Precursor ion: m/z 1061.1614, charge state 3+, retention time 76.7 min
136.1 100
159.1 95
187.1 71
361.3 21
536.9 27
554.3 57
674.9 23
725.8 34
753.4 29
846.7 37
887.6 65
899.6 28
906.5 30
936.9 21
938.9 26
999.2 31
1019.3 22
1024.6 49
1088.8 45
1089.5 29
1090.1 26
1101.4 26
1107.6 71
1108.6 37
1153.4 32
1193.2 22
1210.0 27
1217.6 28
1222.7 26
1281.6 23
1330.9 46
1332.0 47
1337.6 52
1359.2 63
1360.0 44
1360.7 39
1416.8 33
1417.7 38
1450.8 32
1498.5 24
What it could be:
1) SVYDGPEQEEYSTFVIDDPQETYKTLK [99%]
Molecular formula: C142H209N31O52
Intensity explained: 69%
From protein: Ras GTPase-activating protein 3 (Rasa3, Q60790)
Protein positions: 755-781
Protein's organism: Mus musculus
Precursor neutral mass: 3180.462 Da
Residues whose order the peaks leave open: S1-V2, P6-E7, Y11-S12, T13-V15, P19-E21, T22-K24, T25-K27
Ions assigned: 361.3 is y3, 753.4 is y6, 1107.6 is y9, 554.3 is y9^2, 1222.7 is y10, 1337.6 is y11, 1450.8 is y12, 899.6 is y15^2, 1024.6 is y17^2, 1088.8 is y18^2, 1153.4 is y19^2, 1217.6 is y20^2, 1330.9 is y22^2, 887.6 is y22^3, 1359.2 is y23^2, 906.5 is y23^3, 1416.8 is y24^2, 1498.5 is y25^2, 999.2 is y25^3, 187.1 is b2, 938.9 is y24-H2O^3, 159.1 is a2, 136.1 is imm. Y, 1108.6 is y9 13C

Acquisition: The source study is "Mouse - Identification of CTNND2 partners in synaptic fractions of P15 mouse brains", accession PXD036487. This one is from Mus musculus. Conditions of this sample: strain: Swiss; material: brain synaptic membrane fraction; time: postnatal day 15. Protein cleavage by trypsin. The instrument in this experiment was Orbitrap Fusion; ions were fragmented by HCD. MS2 resolution: low (0.5 m/z tolerance).